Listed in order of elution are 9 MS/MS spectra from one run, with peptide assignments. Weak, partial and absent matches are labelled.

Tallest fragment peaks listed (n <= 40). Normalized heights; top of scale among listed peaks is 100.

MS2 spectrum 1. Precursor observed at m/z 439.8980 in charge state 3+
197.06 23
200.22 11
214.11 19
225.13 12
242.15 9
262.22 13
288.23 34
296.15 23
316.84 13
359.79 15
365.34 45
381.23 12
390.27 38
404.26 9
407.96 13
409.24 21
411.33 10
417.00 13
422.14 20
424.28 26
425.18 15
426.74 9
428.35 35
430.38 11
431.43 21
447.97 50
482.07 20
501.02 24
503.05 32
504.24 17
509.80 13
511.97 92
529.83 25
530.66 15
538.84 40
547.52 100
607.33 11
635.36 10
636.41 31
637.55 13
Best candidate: [Glu->pyro-Glu]-EIAQDFKTDLR
Certainty: moderate, 75%
Could also be: something else (very low, 25%)
Identified fragments:
b2: 225.13
y2: 288.23
b3: 296.15
y5 2+: 316.84
y9 3+: 365.34
y6 2+: 390.27
b7 2+: 407.96
b4: 424.28
y7 2+: 447.97
y4: 504.24
y8 2+: 511.97
y9 2+: 547.52

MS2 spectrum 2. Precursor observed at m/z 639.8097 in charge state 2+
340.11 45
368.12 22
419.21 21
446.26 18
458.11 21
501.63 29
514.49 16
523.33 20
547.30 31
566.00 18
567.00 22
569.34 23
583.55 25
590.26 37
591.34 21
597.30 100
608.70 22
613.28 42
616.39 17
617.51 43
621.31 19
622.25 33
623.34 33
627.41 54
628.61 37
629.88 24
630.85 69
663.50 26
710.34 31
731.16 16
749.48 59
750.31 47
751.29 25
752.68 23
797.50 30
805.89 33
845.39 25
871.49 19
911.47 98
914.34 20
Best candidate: [Carbamidomethyl]-YFNSYTLTGR
Certainty: low, 55%
Could also be: something else (low, 45%)
Identified fragments:
a2: 340.11
b2: 368.12
y4: 446.26
y5: 547.30
b4: 569.34
prec-H2O 2+: 630.85
y6: 710.34
y7: 797.50
y8: 911.47

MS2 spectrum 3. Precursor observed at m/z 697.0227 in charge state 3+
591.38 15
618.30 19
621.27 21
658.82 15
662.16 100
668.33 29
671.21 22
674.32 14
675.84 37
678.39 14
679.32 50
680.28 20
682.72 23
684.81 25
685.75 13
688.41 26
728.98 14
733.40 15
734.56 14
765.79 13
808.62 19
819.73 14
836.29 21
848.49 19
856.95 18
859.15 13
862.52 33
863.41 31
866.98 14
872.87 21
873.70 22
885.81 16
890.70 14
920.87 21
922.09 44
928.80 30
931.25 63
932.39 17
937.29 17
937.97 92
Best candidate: SKEEEQQRLIN[Deamidated]DLTTQR
Certainty: high, 85%
Could also be: SKEEEQQRLINDLTTQ[Deamidated]R (very low, 5%)
Same sequence; the site is what is uncertain.
Identified fragments (best match):
y5: 618.30
b10 2+: 621.27
b11 2+: 679.32
y6: 733.40
y13 2+: 808.62
y7: 848.49
y14 2+: 872.87

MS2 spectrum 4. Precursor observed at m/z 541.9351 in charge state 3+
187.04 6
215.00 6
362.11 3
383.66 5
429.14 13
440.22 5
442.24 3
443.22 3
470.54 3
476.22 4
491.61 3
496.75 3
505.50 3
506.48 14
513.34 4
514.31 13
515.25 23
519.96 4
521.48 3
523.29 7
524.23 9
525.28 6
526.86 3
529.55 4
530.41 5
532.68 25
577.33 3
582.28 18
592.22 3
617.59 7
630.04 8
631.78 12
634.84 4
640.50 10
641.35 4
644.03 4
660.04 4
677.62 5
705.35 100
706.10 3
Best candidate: DVFVPDDKEE[Carbamidomethyl]FVK
Certainty: very low, 10%
Could also be: DVFVPDDK[Carbamidomethyl]EEFVK (very low, 10%); DVFVPDD[Carbamidomethyl]KEEFVK (very low, 5%); DVFVPDDKE[Carbamidomethyl]EFVK (very low, 5%); something else (moderate, 70%)
Same sequence; the site is what is uncertain.
Identified fragments (best match):
a2: 187.04
b2: 215.00
b3: 362.11
b4-H2O: 443.22
y7 2+: 476.22
b9-H2O 2+: 514.31
b9 2+: 523.29
y9 2+: 582.28
y10 2+: 631.78
y11 2+: 705.35

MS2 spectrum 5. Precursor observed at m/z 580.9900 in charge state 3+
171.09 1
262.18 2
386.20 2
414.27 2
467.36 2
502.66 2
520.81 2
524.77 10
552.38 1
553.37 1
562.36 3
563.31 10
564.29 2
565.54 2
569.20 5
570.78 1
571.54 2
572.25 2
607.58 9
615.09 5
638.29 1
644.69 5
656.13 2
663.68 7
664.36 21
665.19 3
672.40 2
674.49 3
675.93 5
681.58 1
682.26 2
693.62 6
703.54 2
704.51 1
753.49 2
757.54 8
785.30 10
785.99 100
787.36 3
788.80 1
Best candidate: GIGWIPIGSLDQ[Deamidated]EKVK
Certainty: moderate, 75%
Could also be: something else (very low, 25%)
Identified fragments:
b4: 414.27
y14 3+: 524.77
y11 2+: 607.58
y12 2+: 664.36
y13 2+: 757.54
y14 2+: 785.99

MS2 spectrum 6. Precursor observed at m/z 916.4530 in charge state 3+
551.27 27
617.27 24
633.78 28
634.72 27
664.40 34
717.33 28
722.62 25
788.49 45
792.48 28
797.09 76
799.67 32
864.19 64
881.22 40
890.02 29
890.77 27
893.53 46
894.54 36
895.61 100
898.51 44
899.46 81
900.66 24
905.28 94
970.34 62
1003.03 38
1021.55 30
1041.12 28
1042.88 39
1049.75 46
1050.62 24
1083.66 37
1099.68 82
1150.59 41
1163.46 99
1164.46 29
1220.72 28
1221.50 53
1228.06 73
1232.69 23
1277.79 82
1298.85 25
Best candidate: K[Carbamidomethyl]RIEGGSSNVFSMFEQTQIQEFK
Certainty: very low, 15%
Could also be: [Carbamidomethyl]-KRIEGGSSNVFSMFEQTQIQEFK (very low, 10%); KRIE[Carbamidomethyl]GGSSNVFSMFEQTQIQEFK (very low, 5%); something else (moderate, 70%)
Same sequence; the site is what is uncertain.
Identified fragments (best match):
y4: 551.27
b11 2+: 617.27
y5: 664.40
b13-NH3 2+ or b13-H2O 2+: 717.33
y6: 792.48
b14 2+: 799.67
b15 2+: 864.19
y14 2+: 881.22
y7: 893.53
y8: 1021.55
b18 2+: 1042.88
y9: 1150.59
b20 2+: 1163.46
b21 2+: 1228.06
b11: 1232.69

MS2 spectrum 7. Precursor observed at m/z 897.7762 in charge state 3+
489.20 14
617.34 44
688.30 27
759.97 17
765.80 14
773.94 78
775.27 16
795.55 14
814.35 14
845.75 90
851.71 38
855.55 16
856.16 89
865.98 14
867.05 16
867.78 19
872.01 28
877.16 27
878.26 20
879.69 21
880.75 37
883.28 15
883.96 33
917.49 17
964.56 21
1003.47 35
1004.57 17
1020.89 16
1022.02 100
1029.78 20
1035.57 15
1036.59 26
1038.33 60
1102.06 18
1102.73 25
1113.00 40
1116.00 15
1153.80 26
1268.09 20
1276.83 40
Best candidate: no reliable match

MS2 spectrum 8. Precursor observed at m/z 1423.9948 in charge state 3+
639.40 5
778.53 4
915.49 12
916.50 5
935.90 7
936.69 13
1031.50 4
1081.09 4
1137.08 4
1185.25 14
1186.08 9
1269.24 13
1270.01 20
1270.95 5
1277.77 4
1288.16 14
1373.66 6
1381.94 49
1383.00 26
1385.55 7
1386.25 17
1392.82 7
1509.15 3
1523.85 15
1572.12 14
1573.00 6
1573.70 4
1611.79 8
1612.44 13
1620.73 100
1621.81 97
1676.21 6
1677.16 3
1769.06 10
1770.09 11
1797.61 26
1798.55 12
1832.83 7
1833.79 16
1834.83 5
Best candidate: GVSS[Phospho]PVAGPAQPPPWPQPAPWSQPAFYDSSEQIASRDER
Certainty: moderate, 70%
Could also be: GVS[Phospho]SPVAGPAQPPPWPQPAPWSQPAFYDSSEQIASRDER (very low, 20%); something else (very low, 10%)
Same sequence; the site is what is uncertain.
Identified fragments (best match):
y11 2+: 639.40
y13 2+: 778.53
y16 2+: 935.90
b11: 1031.50
y20 2+: 1185.25
y22 2+: 1269.24
y11: 1277.77
y24 2+: 1381.94
y12: 1392.82
y27 2+: 1572.12
y28 2+: 1620.73
y33 2+: 1832.83

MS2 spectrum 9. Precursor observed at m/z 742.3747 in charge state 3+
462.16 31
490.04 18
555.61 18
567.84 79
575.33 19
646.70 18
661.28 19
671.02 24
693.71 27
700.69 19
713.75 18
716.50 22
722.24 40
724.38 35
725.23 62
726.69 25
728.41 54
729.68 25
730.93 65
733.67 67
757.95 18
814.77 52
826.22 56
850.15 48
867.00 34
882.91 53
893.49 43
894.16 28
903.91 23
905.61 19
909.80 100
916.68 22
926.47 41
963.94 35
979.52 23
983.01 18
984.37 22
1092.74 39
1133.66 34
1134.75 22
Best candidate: [Carbamidomethyl]-KIEFEQFLPMMQAISNNK
Certainty: low, 40%
Could also be: K[Carbamidomethyl]IEFEQFLPMMQAISNNK (very low, 15%); KIEFE[Carbamidomethyl]QFLPMMQAISNNK (very low, 10%); something else (very low, 35%)
Same sequence; the site is what is uncertain.
Identified fragments (best match):
y4: 462.16
y5 or b4: 575.33
b10 2+: 661.28
b11 2+: 726.69
y14 2+ or b13 2+: 826.22
b14 2+: 882.91
y8: 905.61
y16 2+: 963.94
b7: 979.52
b16 2+: 983.01
b8: 1092.74
y10: 1133.66
y10 iso1: 1134.75

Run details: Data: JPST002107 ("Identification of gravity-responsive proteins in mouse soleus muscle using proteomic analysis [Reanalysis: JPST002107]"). Organism: Mus musculus. Recorded for this sample: strain: C57BL/6J; material: soleus muscle; treatment: hypergravity. Proteins were digested with trypsin. MS/MS acquired on LTQ Orbitrap Elite. MS2 resolution: low (0.5 m/z tolerance).